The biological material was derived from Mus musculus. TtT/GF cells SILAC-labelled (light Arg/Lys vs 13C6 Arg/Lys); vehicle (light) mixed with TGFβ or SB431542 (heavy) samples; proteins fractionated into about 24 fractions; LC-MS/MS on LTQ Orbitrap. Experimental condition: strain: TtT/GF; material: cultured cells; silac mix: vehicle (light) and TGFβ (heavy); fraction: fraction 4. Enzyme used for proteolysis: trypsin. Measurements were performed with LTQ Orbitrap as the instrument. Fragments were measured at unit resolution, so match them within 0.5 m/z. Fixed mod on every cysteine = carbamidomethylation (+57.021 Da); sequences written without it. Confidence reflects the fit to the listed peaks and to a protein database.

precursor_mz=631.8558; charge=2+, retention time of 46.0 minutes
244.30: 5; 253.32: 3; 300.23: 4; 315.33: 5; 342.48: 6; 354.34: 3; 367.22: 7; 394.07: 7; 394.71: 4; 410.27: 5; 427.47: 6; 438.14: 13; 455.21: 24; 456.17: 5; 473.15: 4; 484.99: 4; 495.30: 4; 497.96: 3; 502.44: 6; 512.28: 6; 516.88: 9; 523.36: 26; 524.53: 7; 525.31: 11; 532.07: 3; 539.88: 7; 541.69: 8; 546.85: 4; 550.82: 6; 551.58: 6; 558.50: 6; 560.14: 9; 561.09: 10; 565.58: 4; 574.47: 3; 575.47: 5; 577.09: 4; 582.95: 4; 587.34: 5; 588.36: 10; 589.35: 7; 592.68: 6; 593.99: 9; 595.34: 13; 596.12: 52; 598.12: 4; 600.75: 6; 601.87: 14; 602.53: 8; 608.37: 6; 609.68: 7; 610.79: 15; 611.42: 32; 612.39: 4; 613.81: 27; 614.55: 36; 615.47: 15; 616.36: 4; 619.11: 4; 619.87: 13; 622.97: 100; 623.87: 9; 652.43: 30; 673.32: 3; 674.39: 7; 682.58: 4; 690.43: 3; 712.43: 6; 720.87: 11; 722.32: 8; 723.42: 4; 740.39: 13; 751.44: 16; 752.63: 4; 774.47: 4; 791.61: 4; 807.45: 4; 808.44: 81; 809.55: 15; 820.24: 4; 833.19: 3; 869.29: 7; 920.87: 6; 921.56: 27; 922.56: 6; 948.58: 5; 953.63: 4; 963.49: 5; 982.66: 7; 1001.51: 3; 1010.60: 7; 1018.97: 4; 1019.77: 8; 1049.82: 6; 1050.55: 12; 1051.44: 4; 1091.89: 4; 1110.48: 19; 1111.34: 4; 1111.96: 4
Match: AAAQLGVEELQK(+6), 99%
Modifications: a heavy SILAC label on K12; Calculated mass: 1261.6973 Da; Precursor error: -0.2 ppm; Intensity explained: 52%; Bonds covered: 10 of 11; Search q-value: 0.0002; Protein match: Golgin subfamily A member 2 (Golga2, Q921M4); Location: 329-340; Taxon: Mus musculus
Annotation:
b5-NH3: 438.14
b5: 455.21
b5 13C: 456.17
b6-NH3: 495.30
b6: 512.28
y4: 523.36
y4 13C: 524.53
y9^2+: 525.31
y10^2+: 561.09
y11^2+: 596.12
b7: 611.42
b7 13C: 612.39
precursor-H2O^2+: 622.97
y5: 652.43
a8: 712.43
b8-H2O: 722.32
b8: 740.39
y6: 751.44
y6 13C: 752.63
y7: 808.44
y7 13C: 809.55
y8: 921.56
y8 13C: 922.56
b10: 982.66
b11: 1110.48
b11 13C: 1111.34